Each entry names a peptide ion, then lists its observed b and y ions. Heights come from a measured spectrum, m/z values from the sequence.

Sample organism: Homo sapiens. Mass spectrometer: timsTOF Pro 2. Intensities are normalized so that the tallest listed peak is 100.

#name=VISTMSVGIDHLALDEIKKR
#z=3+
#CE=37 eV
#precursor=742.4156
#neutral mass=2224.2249
> 213.160(72) (b2)
> 300.192(48) (b3)
> 337.221(54) (y5²⁺)
> 401.239(41) (b4)
> 451.277(12) (y7²⁺)
> 532.280(22) (b5)
> 544.393(40) (y4)
> 619.312(29) (b6)
> 669.380(100) (y11²⁺)
> 673.436(43) (y5)
> 725.922(34) (y12²⁺)
> 754.433(62) (y13²⁺)
> 788.462(38) (y6)
> 803.967(54) (y14²⁺)
> 847.483(87) (y15²⁺)
> 888.486(12) (b9)
> 901.547(23) (y7)
> 913.004(45) (y16²⁺)
> 963.527(56) (y17²⁺)
> 972.584(34) (y8)
> 1007.044(99) (y18²⁺)
> 1063.586(15) (y19²⁺)
> 1085.668(19) (y9)
> 1140.572(62) (b11)
> 1222.727(41) (y10)
> 1507.859(23) (y13)
> 1552.804(6) (b15)
END

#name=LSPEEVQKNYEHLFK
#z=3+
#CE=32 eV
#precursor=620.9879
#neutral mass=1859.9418
> 294.181(47) (y2)
> 407.265(49) (y3)
> 544.324(58) (y4)
> 603.817(65) (y9²⁺)
> 655.330(41) (b6)
> 717.872(48) (y11²⁺)
> 782.394(99) (y12²⁺)
> 783.388(47) (b7)
> 830.920(100) (y13²⁺)
> 836.430(50) (y6)
> 874.436(43) (y14²⁺)
> 950.473(46) (y7)
> 1078.568(41) (y8)
> 1206.627(46) (y9)
END

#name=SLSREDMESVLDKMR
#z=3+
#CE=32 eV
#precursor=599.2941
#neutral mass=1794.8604
> 424.737(47) (y7²⁺)
> 434.254(30) (y3)
> 444.257(21) (b4)
> 474.708(53) (b8²⁺)
> 489.258(28) (y8²⁺)
> 518.224(44) (b9²⁺)
> 549.281(55) (y4)
> 567.758(31) (b10²⁺)
> 612.292(34) (y10²⁺)
> 662.365(38) (y5)
> 688.326(100) (b6)
> 761.434(17) (y6)
> 798.379(36) (y13²⁺)
> 819.367(30) (b7)
> 848.466(27) (y7)
> 948.409(29) (b8)
> 977.508(14) (y8)
> 1035.441(9) (b9)
> 1108.549(10) (y9)
> 1134.510(22) (b10)
> 1247.594(19) (b11)
> 1362.621(15) (b12)
END

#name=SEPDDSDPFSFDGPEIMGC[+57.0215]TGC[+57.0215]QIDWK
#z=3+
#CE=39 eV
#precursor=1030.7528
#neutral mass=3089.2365
> 333.192(62) (y2)
> 448.219(70) (y3)
> 504.234(100) (y8²⁺)
> 544.189(33) (b5)
> 561.303(57) (y4)
> 584.250(54) (y9²⁺)
> 612.760(78) (y10²⁺)
> 631.221(41) (b6)
> 678.281(65) (y11²⁺)
> 689.362(8) (y5)
> 734.823(32) (y12²⁺)
> 746.247(53) (b7)
> 847.870(39) (y14²⁺)
> 849.392(50) (y6)
> 876.381(34) (y15²⁺)
> 906.414(43) (y7)
> 933.895(43) (y16²⁺)
> 990.369(49) (b9)
> 1007.429(53) (y17²⁺)
> 1007.461(52) (y8)
> 1050.945(46) (y18²⁺)
> 1077.401(30) (b10)
> 1124.479(54) (y19²⁺)
> 1167.492(31) (y9)
> 1173.005(46) (y20²⁺)
> 1224.469(54) (b11)
> 1224.514(40) (y10)
> 1331.548(80) (y23²⁺)
> 1339.496(44) (b12)
> 1355.554(80) (y11)
> 1468.638(18) (y12)
END

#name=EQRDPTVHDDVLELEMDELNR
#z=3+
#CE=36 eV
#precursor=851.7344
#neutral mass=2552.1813
> 529.237(36) (b4)
> 531.289(77) (y4)
> 597.263(52) (b10²⁺)
> 646.315(48) (y5)
> 646.797(43) (b11²⁺)
> 703.339(100) (b12²⁺)
> 767.860(51) (b13²⁺)
> 777.356(77) (y6)
> 795.869(50) (y13²⁺)
> 824.402(82) (b14²⁺)
> 826.405(70) (b7)
> 864.399(79) (y14²⁺)
> 888.924(69) (b15²⁺)
> 906.399(48) (y7)
> 963.464(44) (b8)
> 964.457(67) (y16²⁺)
> 1011.957(45) (b17²⁺)
> 1019.483(54) (y8)
> 1076.479(55) (b18²⁺)
> 1148.525(26) (y9)
> 1148.547(51) (y19²⁺)
> 1193.518(16) (b10)
> 1261.609(62) (y10)
> 1360.678(9) (y11)
> 1405.671(70) (b12)
> 1590.732(30) (y13)
END

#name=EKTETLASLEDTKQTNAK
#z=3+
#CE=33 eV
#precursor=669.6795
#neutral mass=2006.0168
> 359.193(46) (b3)
> 395.725(59) (y7²⁺)
> 433.241(55) (y4)
> 488.235(37) (b4)
> 517.759(52) (y9²⁺)
> 551.785(53) (b10²⁺)
> 561.299(32) (y5)
> 574.301(100) (y10²⁺)
> 653.336(92) (y12²⁺)
> 689.394(60) (y6)
> 702.367(18) (b6)
> 709.878(77) (y13²⁺)
> 760.402(73) (y14²⁺)
> 773.404(22) (b7)
> 790.442(26) (y7)
> 824.923(48) (y15²⁺)
> 860.436(22) (b8)
> 875.447(68) (y16²⁺)
> 905.469(69) (y8)
> 930.963(60) (b17²⁺)
> 973.520(17) (b9)
> 1034.511(31) (y9)
> 1147.595(19) (y10)
END

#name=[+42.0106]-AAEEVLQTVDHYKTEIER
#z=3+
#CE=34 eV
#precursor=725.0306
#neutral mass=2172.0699
> 314.135(43) (b3)
> 388.219(64) (y6²⁺)
> 443.177(46) (b4)
> 469.751(50) (y7²⁺)
> 538.280(71) (y8²⁺)
> 542.246(28) (b5)
> 595.794(78) (y9²⁺)
> 645.328(74) (y10²⁺)
> 647.336(48) (y5)
> 655.330(42) (b6)
> 695.852(58) (y11²⁺)
> 759.881(45) (y12²⁺)
> 775.431(38) (y6)
> 783.388(7) (b7)
> 816.423(57) (y13²⁺)
> 865.957(100) (y14²⁺)
> 878.923(64) (b15²⁺)
> 930.479(41) (y15²⁺)
> 938.494(25) (y7)
> 995.000(48) (y16²⁺)
> 1030.518(72) (y17²⁺)
> 1075.553(43) (y8)
END